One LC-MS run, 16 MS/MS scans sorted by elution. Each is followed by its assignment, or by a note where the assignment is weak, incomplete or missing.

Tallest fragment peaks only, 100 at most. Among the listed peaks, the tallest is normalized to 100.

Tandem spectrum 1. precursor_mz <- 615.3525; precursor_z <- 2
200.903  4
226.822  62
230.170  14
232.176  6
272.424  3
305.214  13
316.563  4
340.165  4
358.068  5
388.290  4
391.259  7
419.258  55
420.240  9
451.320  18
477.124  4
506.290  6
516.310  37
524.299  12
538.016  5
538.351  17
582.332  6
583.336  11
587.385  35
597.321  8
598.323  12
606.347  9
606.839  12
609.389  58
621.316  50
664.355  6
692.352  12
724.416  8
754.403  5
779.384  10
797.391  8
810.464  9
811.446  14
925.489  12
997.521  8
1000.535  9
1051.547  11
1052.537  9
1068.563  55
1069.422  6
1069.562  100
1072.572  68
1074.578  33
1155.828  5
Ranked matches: no confident match

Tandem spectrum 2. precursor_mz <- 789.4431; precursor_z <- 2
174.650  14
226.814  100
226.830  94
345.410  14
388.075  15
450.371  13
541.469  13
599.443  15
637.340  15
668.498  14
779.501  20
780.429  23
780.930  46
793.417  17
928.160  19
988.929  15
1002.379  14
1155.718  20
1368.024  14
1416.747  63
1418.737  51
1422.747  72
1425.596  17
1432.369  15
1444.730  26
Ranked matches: unidentified

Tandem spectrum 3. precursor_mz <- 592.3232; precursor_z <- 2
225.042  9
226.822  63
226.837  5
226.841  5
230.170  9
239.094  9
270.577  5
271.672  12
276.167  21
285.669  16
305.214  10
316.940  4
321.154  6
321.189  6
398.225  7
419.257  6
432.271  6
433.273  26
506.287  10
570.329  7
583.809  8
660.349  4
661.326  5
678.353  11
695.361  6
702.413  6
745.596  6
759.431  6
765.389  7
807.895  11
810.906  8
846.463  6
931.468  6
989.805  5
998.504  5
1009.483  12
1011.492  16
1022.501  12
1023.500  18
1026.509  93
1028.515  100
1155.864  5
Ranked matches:
- [TMTpro]-NSPVGSYR, strong, 85%
Error: +0.1 ppm
From protein: Uncharacterized protein (Bd2429, Q6MKG4)
Position in protein: 889-896
Taxon: Bdellovibrio bacteriovorus
Assigned peaks:
m/z 305.21: cleaved tag
m/z 321.15: y2-NH3
m/z 419.26: b1
m/z 506.29: b2
m/z 583.81: precursor-NH3++
m/z 660.35: y6-H2O
m/z 661.33: y6-NH3
m/z 678.35: y6
m/z 702.41: b4
m/z 759.43: b5
m/z 765.39: y7
m/z 846.46: b6

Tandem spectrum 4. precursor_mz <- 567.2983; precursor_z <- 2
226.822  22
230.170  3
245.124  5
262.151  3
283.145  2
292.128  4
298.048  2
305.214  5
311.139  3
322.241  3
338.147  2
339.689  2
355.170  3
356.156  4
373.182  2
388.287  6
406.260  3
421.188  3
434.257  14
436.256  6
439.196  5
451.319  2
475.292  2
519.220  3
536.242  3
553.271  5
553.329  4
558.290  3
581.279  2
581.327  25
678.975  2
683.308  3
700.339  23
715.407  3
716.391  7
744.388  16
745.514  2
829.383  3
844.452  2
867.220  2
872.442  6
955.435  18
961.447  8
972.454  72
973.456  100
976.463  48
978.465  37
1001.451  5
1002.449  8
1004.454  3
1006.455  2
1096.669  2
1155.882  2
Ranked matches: not identified

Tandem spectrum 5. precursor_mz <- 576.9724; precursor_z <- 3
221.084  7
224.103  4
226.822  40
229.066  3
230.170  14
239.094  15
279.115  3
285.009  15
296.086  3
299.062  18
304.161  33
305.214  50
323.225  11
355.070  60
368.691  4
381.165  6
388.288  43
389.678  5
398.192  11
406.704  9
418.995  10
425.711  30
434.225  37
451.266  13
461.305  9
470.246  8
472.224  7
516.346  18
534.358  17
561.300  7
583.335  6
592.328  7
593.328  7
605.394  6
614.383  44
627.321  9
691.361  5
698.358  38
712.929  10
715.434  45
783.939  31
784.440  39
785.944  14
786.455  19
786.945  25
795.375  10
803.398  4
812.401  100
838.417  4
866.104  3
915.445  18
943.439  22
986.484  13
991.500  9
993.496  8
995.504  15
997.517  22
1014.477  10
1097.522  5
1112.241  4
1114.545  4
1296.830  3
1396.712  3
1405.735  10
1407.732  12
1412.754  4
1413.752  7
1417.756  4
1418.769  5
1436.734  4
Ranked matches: unknown

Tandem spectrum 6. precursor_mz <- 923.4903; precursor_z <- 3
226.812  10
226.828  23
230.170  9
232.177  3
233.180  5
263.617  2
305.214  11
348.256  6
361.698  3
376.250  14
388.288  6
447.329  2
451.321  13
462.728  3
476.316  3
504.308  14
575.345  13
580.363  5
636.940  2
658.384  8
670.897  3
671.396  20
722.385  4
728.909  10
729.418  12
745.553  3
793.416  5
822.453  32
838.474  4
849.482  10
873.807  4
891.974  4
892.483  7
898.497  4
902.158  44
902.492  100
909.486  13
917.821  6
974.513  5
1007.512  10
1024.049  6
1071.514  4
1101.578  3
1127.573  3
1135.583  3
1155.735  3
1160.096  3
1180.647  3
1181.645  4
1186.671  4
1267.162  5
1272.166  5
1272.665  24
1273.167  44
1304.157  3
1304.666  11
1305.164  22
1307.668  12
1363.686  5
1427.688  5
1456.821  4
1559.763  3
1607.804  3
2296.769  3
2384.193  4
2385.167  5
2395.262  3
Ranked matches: not identified

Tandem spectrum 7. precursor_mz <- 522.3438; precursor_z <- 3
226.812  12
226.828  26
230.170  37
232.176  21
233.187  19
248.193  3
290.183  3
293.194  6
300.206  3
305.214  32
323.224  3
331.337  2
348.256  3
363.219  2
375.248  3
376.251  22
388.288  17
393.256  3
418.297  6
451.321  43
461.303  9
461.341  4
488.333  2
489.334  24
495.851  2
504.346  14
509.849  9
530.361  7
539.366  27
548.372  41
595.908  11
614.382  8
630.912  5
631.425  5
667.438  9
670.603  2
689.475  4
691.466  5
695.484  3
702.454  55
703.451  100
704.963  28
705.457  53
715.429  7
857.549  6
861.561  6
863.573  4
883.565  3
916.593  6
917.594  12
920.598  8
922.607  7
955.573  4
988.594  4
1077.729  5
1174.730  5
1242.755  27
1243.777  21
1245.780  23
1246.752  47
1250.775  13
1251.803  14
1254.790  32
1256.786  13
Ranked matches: no confident match

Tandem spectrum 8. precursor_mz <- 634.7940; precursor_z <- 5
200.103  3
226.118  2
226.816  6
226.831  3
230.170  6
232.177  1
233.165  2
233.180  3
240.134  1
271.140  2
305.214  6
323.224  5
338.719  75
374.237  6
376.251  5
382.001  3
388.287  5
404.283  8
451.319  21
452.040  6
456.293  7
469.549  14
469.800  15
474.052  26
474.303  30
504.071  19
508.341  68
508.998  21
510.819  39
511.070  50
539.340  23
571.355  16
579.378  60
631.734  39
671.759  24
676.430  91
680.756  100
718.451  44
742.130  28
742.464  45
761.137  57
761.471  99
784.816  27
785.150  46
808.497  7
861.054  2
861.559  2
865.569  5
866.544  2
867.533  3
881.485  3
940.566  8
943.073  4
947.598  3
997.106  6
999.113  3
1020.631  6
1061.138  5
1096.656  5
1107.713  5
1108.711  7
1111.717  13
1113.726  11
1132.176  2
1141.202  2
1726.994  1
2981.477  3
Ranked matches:
- [TMTpro]-AHFK[TMTpro]K[TMTpro]PVTAFIAGAAAPAGK[TMTpro], very strong, 98%
Error: +1.7 ppm
From protein: Succinate--CoA ligase [ADP-forming] subunit alpha (sucD, Q6MGW0)
Position in protein: 224-243
Taxon: Bdellovibrio bacteriovorus
Assigned peaks:
m/z 200.10: internal AGA
m/z 226.12: internal PAG
m/z 240.13: internal AAP
m/z 271.14: internal AGAA
m/z 305.21: cleaved tag
m/z 338.72: y4++
m/z 374.24: y5++
m/z 376.25: b1
m/z 451.32: y1
m/z 508.34: y2
m/z 509.00: b5+++
m/z 579.38: y3
m/z 631.73: b9+++
m/z 676.43: y4
m/z 680.76: b10+++
m/z 718.45: b11+++
m/z 742.13: b12+++
m/z 742.46: b12+++ isotope
m/z 761.14: b13+++
m/z 761.47: b13+++ isotope
m/z 784.82: b14+++
m/z 785.15: b14+++ isotope
m/z 808.50: b15+++
m/z 861.05: b7++
m/z 861.56: b7++ isotope
m/z 1020.63: b10++
m/z 1141.20: b13++

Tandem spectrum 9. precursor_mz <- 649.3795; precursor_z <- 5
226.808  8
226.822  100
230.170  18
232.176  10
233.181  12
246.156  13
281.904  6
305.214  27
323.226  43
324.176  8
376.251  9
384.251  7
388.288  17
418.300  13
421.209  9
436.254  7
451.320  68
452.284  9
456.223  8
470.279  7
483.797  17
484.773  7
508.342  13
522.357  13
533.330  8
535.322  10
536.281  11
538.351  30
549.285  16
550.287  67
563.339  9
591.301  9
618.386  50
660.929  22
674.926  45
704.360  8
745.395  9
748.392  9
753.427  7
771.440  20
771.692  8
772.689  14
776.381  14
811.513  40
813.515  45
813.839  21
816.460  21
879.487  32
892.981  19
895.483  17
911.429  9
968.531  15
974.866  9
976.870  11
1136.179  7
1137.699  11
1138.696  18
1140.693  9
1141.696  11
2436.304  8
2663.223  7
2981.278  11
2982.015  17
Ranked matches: no peptide assigned

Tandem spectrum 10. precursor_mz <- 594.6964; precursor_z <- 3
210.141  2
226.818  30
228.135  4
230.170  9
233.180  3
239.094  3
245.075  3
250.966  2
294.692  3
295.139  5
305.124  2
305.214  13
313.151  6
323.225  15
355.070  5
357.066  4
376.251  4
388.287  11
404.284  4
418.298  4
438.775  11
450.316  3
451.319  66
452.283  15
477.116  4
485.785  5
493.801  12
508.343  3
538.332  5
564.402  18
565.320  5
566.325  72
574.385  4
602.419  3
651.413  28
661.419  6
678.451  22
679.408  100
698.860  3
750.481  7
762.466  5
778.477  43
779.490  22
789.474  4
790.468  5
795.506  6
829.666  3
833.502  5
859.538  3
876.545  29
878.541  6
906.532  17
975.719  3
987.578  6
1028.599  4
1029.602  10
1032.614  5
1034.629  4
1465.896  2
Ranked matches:
- [TMTpro]-FNLVQPTNLK[TMTpro], very strong, 99%
Error: -1.3 ppm
From protein: Bdellovibrio beta-sandwich domain-containing protein (Bd1044, Q6MP24)
Position in protein: 78-87
Taxon: Bdellovibrio bacteriovorus
Assigned peaks:
m/z 228.14: internal NL
m/z 295.14: internal PTN-H2O
m/z 305.21: cleaved tag
m/z 313.15: internal PTN
m/z 438.78: y5++
m/z 451.32: y1
m/z 452.28: b1
m/z 493.80: y6-H2O++
m/z 538.33: a2
m/z 564.40: y2
m/z 566.33: b2
m/z 651.41: a3
m/z 661.42: y3-NH3
m/z 678.45: y3
m/z 679.41: b3
m/z 750.48: a4
m/z 762.47: y4-NH3
m/z 778.48: b4
m/z 779.49: y4
m/z 876.55: y5
m/z 878.54: a5
m/z 906.53: b5
m/z 987.58: y6-NH3

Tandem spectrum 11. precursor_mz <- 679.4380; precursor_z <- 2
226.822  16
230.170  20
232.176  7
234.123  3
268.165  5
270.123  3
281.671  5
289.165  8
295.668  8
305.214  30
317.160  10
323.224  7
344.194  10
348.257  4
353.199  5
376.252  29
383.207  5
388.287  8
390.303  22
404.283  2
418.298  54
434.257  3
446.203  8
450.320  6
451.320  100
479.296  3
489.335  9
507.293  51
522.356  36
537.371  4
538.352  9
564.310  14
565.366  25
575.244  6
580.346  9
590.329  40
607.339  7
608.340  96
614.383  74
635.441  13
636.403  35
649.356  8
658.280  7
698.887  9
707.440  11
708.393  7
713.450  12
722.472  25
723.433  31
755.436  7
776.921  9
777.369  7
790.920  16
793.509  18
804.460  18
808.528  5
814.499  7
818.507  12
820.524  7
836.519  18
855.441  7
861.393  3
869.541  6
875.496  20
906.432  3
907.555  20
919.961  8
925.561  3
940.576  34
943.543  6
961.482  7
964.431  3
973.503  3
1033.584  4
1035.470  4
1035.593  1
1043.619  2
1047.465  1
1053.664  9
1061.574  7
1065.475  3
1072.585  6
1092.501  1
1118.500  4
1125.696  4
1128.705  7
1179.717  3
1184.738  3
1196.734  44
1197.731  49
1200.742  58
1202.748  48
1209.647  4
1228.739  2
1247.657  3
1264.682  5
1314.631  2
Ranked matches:
- [TMTpro]-LFASIAK[TMTpro], strong, 85%
Error: -0.9 ppm
From protein: DUF366 domain-containing protein (Bd2230, Q6MKZ6)
Position in protein: 87-93
Taxon: Bdellovibrio bacteriovorus
Assigned peaks:
m/z 305.21: cleaved tag
m/z 390.30: a1
m/z 418.30: b1
m/z 451.32: y1
m/z 522.36: y2
m/z 537.37: a2
m/z 565.37: b2
m/z 635.44: y3
m/z 636.40: b3
m/z 722.47: y4
m/z 723.43: b4
m/z 793.51: y5
m/z 808.53: a5
m/z 818.51: b5-H2O
m/z 836.52: b5
m/z 907.56: b6
m/z 940.58: y6

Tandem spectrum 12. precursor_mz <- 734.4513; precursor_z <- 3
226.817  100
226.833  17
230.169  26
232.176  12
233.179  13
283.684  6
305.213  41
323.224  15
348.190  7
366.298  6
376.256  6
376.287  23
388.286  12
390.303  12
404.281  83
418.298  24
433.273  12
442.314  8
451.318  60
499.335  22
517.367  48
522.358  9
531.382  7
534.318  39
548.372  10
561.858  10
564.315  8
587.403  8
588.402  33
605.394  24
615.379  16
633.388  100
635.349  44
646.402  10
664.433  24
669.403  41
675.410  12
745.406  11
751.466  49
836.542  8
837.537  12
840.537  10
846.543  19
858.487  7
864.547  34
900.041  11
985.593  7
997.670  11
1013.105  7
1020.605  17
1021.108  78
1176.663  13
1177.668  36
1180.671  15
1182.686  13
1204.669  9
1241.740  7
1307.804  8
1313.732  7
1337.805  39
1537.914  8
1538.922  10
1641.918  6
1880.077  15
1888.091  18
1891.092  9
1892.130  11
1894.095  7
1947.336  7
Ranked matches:
- [TMTpro]-VLFSLPGADNK[TMTpro]K[TMTpro], strong, 95%
Error: -3.7 ppm
From protein: Cytochrome c domain-containing protein (Bd3207, Q6MIF2)
Position in protein: 42-53
Taxon: Bdellovibrio bacteriovorus
Assigned peaks:
m/z 305.21: cleaved tag
m/z 348.19: internal LFS
m/z 376.29: a1
m/z 404.28: b1
m/z 442.31: y2++
m/z 451.32: y1
m/z 499.34: y3++
m/z 517.37: b2
m/z 664.43: b3
m/z 669.40: y7++
m/z 751.47: b4
m/z 846.54: b5-H2O
m/z 864.55: b5
m/z 997.67: y3
m/z 1337.81: y7
m/z 1537.91: y9
m/z 1538.92: y9 isotope

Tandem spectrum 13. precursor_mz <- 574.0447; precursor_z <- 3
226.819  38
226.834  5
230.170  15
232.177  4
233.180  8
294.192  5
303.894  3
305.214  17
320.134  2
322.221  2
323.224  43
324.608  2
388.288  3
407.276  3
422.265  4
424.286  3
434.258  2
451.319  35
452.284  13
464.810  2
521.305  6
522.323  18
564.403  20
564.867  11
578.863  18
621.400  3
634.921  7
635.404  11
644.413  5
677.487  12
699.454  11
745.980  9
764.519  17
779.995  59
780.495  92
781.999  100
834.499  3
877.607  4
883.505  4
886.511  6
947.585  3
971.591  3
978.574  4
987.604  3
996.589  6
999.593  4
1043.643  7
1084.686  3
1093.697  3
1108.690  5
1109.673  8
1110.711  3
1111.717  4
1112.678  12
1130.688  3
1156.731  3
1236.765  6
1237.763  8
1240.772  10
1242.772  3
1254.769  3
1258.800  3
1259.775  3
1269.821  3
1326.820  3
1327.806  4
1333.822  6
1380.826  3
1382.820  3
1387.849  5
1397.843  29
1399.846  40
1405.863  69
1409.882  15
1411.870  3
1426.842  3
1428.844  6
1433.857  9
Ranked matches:
- [TMTpro]-AVRRAANIIK[TMTpro], very weak, 25%
Assigned peaks:
m/z 305.21: cleaved tag
m/z 451.32: y1
m/z 522.32: b7++
m/z 564.40: y2
m/z 578.86: b8++
m/z 635.40: b9++
m/z 677.49: y3
m/z 1043.64: b7
m/z 1156.73: b8
m/z 1269.82: b9

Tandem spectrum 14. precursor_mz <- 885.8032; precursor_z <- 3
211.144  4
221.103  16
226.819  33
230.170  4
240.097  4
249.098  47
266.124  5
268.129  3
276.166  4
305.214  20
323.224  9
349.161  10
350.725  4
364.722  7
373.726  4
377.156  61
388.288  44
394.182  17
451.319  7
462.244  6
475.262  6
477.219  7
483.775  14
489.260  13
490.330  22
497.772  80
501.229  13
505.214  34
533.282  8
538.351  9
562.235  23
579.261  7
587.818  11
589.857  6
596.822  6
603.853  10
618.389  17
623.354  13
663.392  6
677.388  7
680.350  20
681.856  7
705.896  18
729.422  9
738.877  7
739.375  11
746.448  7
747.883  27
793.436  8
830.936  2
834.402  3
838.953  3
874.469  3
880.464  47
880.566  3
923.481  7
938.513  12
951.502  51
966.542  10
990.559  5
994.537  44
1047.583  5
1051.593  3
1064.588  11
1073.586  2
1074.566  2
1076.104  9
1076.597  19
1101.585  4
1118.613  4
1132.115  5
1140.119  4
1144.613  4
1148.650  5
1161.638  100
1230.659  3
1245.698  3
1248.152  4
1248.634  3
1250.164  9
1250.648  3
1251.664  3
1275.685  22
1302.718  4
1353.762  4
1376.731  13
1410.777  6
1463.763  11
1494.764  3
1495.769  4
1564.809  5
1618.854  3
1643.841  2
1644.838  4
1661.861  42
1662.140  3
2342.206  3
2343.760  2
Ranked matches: no confident match

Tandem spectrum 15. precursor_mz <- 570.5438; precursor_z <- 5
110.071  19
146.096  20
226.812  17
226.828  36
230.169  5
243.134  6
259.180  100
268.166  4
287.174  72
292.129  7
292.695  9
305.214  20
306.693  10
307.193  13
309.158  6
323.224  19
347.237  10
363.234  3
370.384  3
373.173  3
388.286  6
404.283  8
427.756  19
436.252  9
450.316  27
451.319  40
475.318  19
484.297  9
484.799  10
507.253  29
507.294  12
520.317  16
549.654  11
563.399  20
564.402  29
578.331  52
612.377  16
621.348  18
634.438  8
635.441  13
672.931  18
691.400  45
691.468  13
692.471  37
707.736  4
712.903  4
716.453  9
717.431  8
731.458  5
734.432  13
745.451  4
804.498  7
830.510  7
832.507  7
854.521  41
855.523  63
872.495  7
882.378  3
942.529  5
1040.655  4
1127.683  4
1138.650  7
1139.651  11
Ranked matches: unassigned
Seems to contain ions of: [TMTpro]-LGHIELATPVAHIWFLR (4+), giving b2 475.32, b3 612.38, y4 621.35, y5 734.43, y7 942.53, y9 1138.65

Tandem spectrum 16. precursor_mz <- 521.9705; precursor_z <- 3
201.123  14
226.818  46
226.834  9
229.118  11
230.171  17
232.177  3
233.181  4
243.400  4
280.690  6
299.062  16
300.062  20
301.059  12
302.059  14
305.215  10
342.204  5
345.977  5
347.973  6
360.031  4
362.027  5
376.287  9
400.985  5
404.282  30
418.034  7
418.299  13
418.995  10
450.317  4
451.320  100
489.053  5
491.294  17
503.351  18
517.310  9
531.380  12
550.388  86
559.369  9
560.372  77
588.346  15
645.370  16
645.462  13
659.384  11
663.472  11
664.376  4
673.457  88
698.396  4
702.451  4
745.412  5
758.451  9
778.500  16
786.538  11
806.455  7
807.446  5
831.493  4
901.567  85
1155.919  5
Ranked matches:
- [TMTpro]-WPGLFAALQTR, strong, 85%
Error: +0.2 ppm
From protein: NOL1/NOP2/Sun domain family member 4 (Bd1019, Q6MP46)
Position in protein: 19-29
Taxon: Bdellovibrio bacteriovorus
Assigned peaks:
m/z 305.22: cleaved tag
m/z 491.29: b1
m/z 517.31: y4
m/z 588.35: b2
m/z 645.37: b3
m/z 659.38: y6
m/z 758.45: b4
m/z 806.46: y7

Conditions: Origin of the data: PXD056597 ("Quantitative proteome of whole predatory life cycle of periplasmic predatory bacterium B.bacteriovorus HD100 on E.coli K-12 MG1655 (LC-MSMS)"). The origin of the sample is Bdellovibrio bacteriovorus HD100. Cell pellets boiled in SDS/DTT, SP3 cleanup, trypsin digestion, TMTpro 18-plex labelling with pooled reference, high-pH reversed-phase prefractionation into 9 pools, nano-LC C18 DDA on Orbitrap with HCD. The enzyme used for digestion was trypsin. The data come from Orbitrap Fusion Lumos.